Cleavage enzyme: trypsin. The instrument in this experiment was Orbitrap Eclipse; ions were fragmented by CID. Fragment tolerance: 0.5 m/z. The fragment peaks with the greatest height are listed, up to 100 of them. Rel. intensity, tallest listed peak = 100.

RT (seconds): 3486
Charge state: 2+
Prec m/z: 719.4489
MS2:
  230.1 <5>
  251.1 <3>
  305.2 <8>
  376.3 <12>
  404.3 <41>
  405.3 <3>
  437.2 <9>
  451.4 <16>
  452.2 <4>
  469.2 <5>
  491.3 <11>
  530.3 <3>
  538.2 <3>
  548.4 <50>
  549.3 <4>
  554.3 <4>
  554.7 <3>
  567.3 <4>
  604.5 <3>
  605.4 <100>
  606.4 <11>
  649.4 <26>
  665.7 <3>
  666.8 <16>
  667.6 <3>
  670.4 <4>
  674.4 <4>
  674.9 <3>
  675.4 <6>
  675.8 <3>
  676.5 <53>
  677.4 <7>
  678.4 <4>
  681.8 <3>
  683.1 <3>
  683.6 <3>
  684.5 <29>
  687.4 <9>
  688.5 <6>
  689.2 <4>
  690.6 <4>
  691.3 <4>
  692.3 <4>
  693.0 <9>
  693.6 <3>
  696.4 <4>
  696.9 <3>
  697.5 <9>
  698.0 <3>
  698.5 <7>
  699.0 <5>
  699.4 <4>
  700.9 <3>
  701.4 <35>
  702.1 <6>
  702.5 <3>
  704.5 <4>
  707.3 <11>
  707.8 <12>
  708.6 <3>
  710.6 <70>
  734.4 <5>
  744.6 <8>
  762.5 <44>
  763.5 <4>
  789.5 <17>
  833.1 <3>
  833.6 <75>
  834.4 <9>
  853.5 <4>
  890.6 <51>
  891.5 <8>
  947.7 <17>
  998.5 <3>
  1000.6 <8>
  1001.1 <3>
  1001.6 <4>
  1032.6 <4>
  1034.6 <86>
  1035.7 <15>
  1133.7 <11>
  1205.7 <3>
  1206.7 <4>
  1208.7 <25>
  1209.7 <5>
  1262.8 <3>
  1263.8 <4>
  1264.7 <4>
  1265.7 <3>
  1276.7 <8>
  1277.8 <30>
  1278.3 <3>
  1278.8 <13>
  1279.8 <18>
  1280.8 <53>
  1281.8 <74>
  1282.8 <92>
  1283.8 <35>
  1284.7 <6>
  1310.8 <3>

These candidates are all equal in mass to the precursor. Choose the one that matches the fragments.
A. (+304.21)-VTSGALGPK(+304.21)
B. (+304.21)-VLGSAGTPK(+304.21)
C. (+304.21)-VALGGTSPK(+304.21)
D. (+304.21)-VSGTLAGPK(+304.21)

D ((+304.21)-VSGTLAGPK(+304.21)).

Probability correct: 99%
Explained peaks:
451.4: y1
605.4: y3
676.5: y4
789.5: y5
890.6: y6
947.7: y7
1034.6: y8
404.3: b1
491.3: b2
649.4: b4
762.5: b5
833.6: b6
744.6: b5-H2O
376.3: a1
548.4: y2 or b3
710.6: prec-H2O^2
405.3: b1 M+1
452.2: y1 M+1
606.4: y3 M+1
677.4: y4 M+1
763.5: b5 M+1
834.4: b6 M+1
891.5: y6 M+1
1035.7: y8 M+1